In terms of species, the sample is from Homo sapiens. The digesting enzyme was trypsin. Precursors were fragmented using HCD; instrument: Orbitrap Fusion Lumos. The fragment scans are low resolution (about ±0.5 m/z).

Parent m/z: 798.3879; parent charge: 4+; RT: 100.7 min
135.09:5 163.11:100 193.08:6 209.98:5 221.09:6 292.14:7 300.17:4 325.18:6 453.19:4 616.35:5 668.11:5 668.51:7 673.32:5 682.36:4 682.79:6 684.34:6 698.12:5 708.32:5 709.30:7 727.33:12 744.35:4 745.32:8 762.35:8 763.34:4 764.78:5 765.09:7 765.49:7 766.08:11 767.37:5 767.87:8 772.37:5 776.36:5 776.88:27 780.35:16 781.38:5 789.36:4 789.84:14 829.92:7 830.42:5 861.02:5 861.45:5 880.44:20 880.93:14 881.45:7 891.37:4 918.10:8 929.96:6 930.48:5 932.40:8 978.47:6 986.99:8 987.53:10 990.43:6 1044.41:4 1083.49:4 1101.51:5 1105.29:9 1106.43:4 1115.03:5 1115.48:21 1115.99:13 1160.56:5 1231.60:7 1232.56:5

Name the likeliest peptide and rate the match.
GYAFC[Carbamidomethyl]EYVDINVTDQAIAGLNGMQLGDKK
Certainty: 0.98

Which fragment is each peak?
{"a2": 193.08, "b2": 221.09, "b3": 292.14, "y14²⁺": 708.32, "y15²⁺": 772.37, "y16²⁺": 829.92, "y17²⁺": 880.44, "b7": 891.37, "y18²⁺": 929.96, "y19²⁺": 986.99, "b19²⁺": 1044.41, "b9": 1105.29, "b9 iso1": 1106.43, "y11": 1160.56, "y12": 1231.60, "y12 iso1": 1232.56}

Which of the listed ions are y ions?
y11, y12, y14, y15, y16, y17, y18 and y19.

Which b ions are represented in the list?
b2, b3, b7, b9 and b19.

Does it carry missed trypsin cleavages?
1 missed: after K28.